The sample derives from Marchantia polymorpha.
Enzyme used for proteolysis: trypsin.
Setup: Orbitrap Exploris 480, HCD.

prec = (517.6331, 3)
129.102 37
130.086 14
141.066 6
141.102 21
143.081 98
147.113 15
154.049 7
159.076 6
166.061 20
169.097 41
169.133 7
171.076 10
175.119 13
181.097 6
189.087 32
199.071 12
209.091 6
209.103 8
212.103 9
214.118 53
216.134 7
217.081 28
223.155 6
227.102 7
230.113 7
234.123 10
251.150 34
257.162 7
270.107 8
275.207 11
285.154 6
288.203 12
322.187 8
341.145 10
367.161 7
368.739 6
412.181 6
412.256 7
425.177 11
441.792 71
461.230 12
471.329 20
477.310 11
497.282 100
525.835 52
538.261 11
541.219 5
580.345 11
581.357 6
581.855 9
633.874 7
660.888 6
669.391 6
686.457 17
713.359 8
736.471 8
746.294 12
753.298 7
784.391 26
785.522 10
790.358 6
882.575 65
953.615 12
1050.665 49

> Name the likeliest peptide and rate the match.
AAAASEPAPVSKPVKK
Match probability: 0.99

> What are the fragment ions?
147.113,y1
275.207,y2
471.329,y4
686.457,y6
785.522,y7
882.575,y8
441.792,y8(2+)
953.615,y9
477.310,y9(2+)
1050.665,y10
525.835,y10(2+)
633.874,y12(2+)
669.391,y13(2+)
143.081,b2
214.118,b3
285.154,b4
129.102,y1-H2O
130.086,y1-NH3
581.357,y11-H2O(2+)
257.162,a4
141.066,int AS-H2O
141.102,int PA-CO
159.076,int AS
169.097,int PA
189.087,int SE-CO
199.071,int SE-H2O
209.091,int EP-H2O
212.103,int AAS-H2O
216.134,int SK
217.081,int SE
227.102,int EP
230.113,int AAS
412.256,int PVSK
580.345,int PAPVSK
581.855,y11-H2O(2+) M+1

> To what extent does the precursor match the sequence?
The error is -3.4 ppm, given a calculated m/z of 517.6349.

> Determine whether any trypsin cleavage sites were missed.
Missed sites: 1, after K15.